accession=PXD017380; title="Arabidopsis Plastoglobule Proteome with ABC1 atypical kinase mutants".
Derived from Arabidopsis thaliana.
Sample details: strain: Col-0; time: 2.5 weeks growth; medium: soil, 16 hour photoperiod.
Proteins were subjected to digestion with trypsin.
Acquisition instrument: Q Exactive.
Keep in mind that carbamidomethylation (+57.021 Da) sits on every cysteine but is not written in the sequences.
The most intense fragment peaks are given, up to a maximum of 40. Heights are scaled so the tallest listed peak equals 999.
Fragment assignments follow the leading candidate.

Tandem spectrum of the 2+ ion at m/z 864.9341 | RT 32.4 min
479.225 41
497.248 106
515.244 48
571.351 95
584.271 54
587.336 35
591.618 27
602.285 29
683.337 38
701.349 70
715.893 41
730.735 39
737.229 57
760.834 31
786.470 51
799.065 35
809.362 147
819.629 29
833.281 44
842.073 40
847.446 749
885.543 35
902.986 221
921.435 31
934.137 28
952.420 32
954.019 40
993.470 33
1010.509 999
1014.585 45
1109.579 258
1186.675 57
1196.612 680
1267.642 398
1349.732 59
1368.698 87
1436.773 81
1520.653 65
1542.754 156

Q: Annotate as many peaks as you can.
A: 847.446 y8, 1010.509 y9 +Y, 1109.579 y10 +V, 1196.612 y11 +S, 1267.642 y12 +A, 1368.698 y13 +T, 1542.754 y15 +SS, 497.248 y9-17(2+), 515.244 b6-18, 602.285 b7-18, 701.349 b8-18

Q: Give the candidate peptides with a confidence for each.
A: {"SVSSTASVYPYVANGAR": 0.99}

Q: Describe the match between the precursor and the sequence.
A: The error is +3.3 ppm relative to the theoretical m/z of 864.9312.